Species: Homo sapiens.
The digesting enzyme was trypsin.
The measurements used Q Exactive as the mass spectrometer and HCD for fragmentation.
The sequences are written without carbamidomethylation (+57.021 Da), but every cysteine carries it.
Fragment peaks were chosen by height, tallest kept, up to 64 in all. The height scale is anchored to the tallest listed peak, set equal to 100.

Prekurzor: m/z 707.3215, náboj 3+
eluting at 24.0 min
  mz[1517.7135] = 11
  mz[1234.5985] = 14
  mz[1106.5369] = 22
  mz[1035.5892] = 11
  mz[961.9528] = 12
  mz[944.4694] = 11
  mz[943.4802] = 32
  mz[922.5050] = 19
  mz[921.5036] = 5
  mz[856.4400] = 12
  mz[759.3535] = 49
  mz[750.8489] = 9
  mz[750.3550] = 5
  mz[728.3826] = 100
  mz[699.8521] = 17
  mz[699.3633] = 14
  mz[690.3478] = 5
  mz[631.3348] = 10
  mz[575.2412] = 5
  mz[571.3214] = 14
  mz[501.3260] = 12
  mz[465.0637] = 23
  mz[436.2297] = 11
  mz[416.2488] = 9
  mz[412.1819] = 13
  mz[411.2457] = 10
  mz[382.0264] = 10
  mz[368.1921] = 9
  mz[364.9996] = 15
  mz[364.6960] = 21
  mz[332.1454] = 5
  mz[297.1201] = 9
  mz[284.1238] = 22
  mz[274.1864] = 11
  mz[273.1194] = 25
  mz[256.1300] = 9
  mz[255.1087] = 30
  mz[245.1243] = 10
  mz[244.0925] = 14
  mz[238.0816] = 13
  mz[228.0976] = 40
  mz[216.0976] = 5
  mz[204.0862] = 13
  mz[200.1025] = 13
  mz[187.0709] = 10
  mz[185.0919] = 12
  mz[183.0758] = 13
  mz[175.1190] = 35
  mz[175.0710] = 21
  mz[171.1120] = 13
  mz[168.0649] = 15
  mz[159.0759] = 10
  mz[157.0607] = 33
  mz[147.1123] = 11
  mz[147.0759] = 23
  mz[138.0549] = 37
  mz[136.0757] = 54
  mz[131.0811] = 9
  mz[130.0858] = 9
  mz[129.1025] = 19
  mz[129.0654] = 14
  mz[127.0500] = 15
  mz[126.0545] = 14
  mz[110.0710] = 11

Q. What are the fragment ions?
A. {"175.1190": "y1 +R", "274.1864": "y2 +V", "411.2457": "y3 +H", "631.3348": "y5 +GY", "728.3826": "y6 +P", "364.6960": "y6++", "856.4400": "y7 +Q", "943.4802": "y8 +S", "1106.5369": "y9 +Y", "1234.5985": "y11 +GA", "1517.7135": "y14 +PGE", "759.3535": "y14++", "175.0710": "b2 +SS", "750.3550": "y14-H2O++", "750.8489": "y14-NH3++", "157.0607": "b2-H2O", "228.0976": "b3-H2O", "147.0759": "a2", "129.0654": "int AG", "131.0811": "int SA-CO", "159.0759": "int SA", "187.0709": "int GE", "216.0976": "int SQ", "244.0925": "int GGE", "273.1194": "int SAGG", "284.1238": "int GEP", "412.1819": "int PGEGA", "575.2412": "int PGEGAY", "110.0710": "immonium H", "136.0757": "immonium Y"}

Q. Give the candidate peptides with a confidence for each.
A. SSAGGGGEPGEGAYSQPGYHVR (99%)

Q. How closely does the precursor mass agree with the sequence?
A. By calculation the m/z is 707.3191, which means an error of +3.4 ppm.

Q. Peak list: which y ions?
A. y1, y2, y3, y5, y6, y7, y8, y9, y11 and y14.

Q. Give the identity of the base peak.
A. The peak at m/z 728.3826 is assigned to y6, which represents the last 6 residues (PGYHVR), charge 1+.